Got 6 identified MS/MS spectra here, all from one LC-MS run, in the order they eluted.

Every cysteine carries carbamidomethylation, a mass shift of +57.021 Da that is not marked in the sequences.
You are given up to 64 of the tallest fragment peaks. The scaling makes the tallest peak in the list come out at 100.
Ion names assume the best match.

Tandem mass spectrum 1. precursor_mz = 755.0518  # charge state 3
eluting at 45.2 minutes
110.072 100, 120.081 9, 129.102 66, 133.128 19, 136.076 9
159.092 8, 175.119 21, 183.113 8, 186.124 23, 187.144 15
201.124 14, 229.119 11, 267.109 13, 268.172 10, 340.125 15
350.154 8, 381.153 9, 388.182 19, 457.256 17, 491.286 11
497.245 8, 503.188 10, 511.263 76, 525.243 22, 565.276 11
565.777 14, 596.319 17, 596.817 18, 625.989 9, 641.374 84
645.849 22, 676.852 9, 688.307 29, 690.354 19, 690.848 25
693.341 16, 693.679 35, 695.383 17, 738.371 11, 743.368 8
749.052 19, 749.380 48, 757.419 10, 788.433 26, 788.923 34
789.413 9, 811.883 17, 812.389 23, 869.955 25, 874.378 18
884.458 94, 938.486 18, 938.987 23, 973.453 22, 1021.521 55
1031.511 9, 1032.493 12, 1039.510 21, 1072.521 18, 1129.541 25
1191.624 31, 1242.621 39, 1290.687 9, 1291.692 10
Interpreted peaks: 175.12 y1 +R, 641.37 y5, 884.46 y7 +EN, 1021.52 y8 +H, 511.26 y8++, 1191.62 y10 +GI, 596.32 y10++, 1290.69 y11 +V, 645.85 y11++, 695.38 y12++ +V, 869.96 y14++ +YW, 938.49 y15++ +H, 1039.51 y17++ +SD, 693.34 y17+++, 186.12 b2 +GK, 388.18 b4 +SD, 525.24 b5 +H, 688.31 b6 +Y, 874.38 b7 +W, 973.45 b8 +V, 1072.52 b9 +V, 1129.54 b10 +G, 565.28 b10++, 1242.62 b11 +I, 690.35 b12++ +H, 811.88 b14++ +EN, 497.25 a5, 749.05 precursor-H2O+++, 749.38 precursor-NH3+++, 267.11 int. HE, 340.13 int. SDH, 381.15 int. HEN, 503.19 int. SDHY, 110.07 imm. H, 136.08 imm. Y, 159.09 imm. W, 565.78 b10++ isotope, 596.82 y10++ isotope, 693.68 y17+++ isotope, 812.39 b14++ isotope, 938.99 y15++ isotope, 1291.69 y11 isotope
Top candidate: GKSDHYWVVGIHENPQQLR
Certainty: 99%
Not ruled out: none
PTMs: none

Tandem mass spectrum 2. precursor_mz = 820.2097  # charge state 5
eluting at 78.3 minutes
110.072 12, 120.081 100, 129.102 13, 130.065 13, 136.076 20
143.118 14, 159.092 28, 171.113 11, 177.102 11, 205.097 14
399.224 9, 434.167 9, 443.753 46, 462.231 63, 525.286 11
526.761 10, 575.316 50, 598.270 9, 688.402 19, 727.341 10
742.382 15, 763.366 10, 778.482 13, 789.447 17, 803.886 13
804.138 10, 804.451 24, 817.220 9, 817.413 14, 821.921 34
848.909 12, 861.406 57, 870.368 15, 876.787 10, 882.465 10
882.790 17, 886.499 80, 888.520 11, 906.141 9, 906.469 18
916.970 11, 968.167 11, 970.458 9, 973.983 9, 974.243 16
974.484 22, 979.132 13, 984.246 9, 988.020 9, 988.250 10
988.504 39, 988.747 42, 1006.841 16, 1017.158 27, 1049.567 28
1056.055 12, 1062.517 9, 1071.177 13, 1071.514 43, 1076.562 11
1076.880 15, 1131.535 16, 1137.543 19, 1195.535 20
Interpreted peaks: 462.23 y4, 575.32 y5 +I, 688.40 y6 +I, 789.45 y7 +T, 886.50 y8 +P, 443.75 y8++, 1049.57 y9 +Y, 525.29 y9++, 916.97 y15++, 988.02 y17++ +AA, 882.47 y23+++, 906.14 y24+++ +A, 968.17 y25+++ +W, 1076.56 y28+++ +PLD, 205.10 b2 +FG, 434.17 b4 +ND, 870.37 b8, 1195.54 b11 +PLD, 598.27 b11++, 979.13 b26+++, 1071.18 b28+++ +IY, 1062.52 b10-H2O, 177.10 a2, 143.12 int. GL-CO, 171.11 int. GL, 110.07 imm. H, 120.08 imm. F, 136.08 imm. Y, 159.09 imm. W, 906.47 y24+++ isotope, 1071.51 b28+++ isotope
Top candidate: FGNDGLHEPLDWAQEEGKVAAFKEEHIYPTIIGTER
Certainty: 90%
Not ruled out: none
PTMs: none

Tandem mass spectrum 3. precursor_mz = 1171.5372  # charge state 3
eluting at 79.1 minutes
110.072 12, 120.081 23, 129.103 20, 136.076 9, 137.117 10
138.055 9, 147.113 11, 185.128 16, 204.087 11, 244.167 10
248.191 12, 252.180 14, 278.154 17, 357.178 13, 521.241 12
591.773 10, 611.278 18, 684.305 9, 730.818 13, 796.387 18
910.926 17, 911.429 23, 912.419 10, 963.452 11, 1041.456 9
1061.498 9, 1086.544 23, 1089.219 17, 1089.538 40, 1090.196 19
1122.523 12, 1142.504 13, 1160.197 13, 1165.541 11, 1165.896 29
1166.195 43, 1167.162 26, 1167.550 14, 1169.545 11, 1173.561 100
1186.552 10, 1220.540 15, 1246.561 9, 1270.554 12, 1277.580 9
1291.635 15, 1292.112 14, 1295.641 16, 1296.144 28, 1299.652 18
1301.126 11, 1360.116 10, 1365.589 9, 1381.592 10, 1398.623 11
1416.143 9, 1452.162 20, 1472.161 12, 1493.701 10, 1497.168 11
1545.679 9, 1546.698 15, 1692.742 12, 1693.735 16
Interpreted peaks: 147.11 y1 +K, 278.15 y2 +M, 521.24 y4 +NE, 684.31 y5 +Y, 912.42 y7 +DL, 1041.46 y8 +E, 1142.50 y9 +T, 1270.55 y10 +Q, 1398.62 y11 +Q, 1545.68 y12 +F, 1692.74 y13 +F, 963.45 b8, 1220.54 b10 +EQ, 1277.58 b11 +G, 796.39 b14++ +SKV, 910.93 b16++ +ND, 129.10 y1-H2O, 1381.59 y11-NH3, 1292.11 b22-H2O++, 1165.54 precursor-H2O+++, 120.08 imm. F, 136.08 imm. Y, 911.43 b16++ isotope, 1693.74 y13 isotope
Top candidate: VFNTTERDEQGSKVNDFFQQTEDLYNEMK
Certainty: 99%
Not ruled out: none
PTMs: none

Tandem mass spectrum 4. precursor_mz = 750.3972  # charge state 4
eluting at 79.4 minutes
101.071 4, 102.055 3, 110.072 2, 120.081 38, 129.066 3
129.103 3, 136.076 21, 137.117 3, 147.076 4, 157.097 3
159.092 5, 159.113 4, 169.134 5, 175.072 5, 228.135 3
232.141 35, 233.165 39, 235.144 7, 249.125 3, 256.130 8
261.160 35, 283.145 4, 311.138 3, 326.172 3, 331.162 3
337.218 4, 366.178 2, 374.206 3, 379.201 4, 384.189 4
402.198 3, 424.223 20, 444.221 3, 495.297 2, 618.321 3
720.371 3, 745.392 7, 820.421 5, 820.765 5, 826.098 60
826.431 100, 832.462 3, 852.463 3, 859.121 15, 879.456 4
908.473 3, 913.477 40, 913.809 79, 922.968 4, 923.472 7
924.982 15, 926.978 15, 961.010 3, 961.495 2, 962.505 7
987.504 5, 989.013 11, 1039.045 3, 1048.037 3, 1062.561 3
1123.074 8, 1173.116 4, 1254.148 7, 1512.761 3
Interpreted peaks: 232.14 y2 +GR, 444.22 y4 +PD, 720.37 y6 +IY, 745.39 y13++, 852.46 y15++ +TL, 1048.04 y18++ +PYM, 826.10 y21+++ +PQR, 859.12 y22+++ +V, 913.48 y23+++ +Y, 962.51 y24+++ +F, 261.16 b2 +LF, 424.22 b3 +Y, 233.17 a2, 228.14 int. QV, 283.15 int. FY-CO, 311.14 int. FY, 374.21 int. IYP, 101.07 imm. Q, 120.08 imm. F, 136.08 imm. Y, 826.43 y21+++ isotope, 913.81 y23+++ isotope
Top candidate: LFYVPQRPYMTLGTLRDQVIYPDGR
Certainty: 90%
Not ruled out: none
PTMs: none

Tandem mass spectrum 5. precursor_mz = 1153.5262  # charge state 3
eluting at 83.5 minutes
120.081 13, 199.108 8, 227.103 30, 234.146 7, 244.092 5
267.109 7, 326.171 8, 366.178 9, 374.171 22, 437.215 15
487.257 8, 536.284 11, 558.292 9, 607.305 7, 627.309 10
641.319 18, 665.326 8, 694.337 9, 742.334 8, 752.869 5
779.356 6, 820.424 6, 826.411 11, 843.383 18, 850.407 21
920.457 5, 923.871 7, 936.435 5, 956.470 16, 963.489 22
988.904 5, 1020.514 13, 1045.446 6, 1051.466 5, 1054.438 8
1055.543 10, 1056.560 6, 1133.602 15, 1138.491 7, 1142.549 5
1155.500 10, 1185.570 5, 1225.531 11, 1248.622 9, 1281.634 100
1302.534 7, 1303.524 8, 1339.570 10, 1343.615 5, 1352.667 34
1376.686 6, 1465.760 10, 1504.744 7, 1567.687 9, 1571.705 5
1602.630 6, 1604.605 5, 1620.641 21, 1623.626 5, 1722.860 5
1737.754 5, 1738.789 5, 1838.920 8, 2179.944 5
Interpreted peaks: 627.31 y5, 742.33 y6 +D, 843.38 y7 +T, 956.47 y8 +L, 1055.54 y9 +V, 1281.63 y11 +PE, 641.32 y11++, 1352.67 y12 +A, 1465.76 y13 +L, 1838.92 y16 +PEF, 1302.53 b12, 1620.64 b15 +CGT, 923.87 b17++ +PE, 1602.63 b15-H2O, 988.90 b18-NH3++, 1045.45 b19-NH3++, 199.11 int. TP, 227.10 int. PE, 326.17 int. PEV, 374.17 int. PEF, 487.26 int. PEFL, 558.29 int. PEFLA, 120.08 imm. F
Top candidate: EGMGYGDRTSTFCGTPEFLAPEVLTDTSYTR
Certainty: 90%
Not ruled out: none
PTMs: only the fixed ones

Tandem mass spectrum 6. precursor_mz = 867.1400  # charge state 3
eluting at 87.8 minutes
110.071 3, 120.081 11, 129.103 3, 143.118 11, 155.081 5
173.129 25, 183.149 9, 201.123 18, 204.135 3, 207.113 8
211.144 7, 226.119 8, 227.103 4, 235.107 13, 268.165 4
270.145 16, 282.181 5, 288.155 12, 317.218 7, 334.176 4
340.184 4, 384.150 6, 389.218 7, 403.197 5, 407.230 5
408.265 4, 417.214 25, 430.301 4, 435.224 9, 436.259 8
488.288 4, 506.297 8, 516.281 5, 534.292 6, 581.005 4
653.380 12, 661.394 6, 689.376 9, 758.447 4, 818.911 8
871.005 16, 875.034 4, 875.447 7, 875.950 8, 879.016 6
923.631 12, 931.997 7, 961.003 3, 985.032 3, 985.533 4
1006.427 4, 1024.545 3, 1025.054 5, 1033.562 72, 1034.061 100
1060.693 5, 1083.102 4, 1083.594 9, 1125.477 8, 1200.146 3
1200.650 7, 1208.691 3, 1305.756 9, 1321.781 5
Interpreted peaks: 204.14 y2 +GK, 317.22 y3 +L, 430.30 y4 +I, 923.63 y9, 1060.69 y10 +H, 985.03 y18++, 1033.56 y19++ +P, 1083.10 y20++ +V, 1200.15 y22++ +SF, 201.12 b2 +SL, 288.16 b3 +S, 435.22 b4 +F, 534.29 b5 +V, 129.10 y1-H2O, 1024.55 y19-H2O++, 1025.05 y19-NH3++, 270.15 b3-H2O, 417.21 b4-H2O, 516.28 b5-H2O, 173.13 a2, 407.23 a4, 506.30 a5, 155.08 int. PG, 207.11 int. SF-CO, 235.11 int. SF, 268.17 int. PGL, 334.18 int. SFV, 384.15 int. PGND, 110.07 imm. H, 120.08 imm. F, 985.53 y18++ isotope, 1034.06 y19++ isotope, 1083.59 y20++ isotope, 1200.65 y22++ isotope
Top candidate: SLSFVPGNDFEMSKHPGLLLILGK
Certainty: 90%
Not ruled out: none
PTMs: none

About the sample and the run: Source organism: Homo sapiens. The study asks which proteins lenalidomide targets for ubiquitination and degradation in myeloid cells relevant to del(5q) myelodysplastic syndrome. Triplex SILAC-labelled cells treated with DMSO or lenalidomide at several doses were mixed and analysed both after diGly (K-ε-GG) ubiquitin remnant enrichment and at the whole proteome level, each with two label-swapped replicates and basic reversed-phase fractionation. Conditions of this sample: extract: whole proteome; method: triplex SILAC (light/medium/heavy), basic reversed-phase fractionation, Q Exactive; silac mix: light DMSO, medium lenalidomide 1 uM, heavy lenalidomide 10 uM; fraction: 09. Protein cleavage by trypsin. Fragmented using HCD.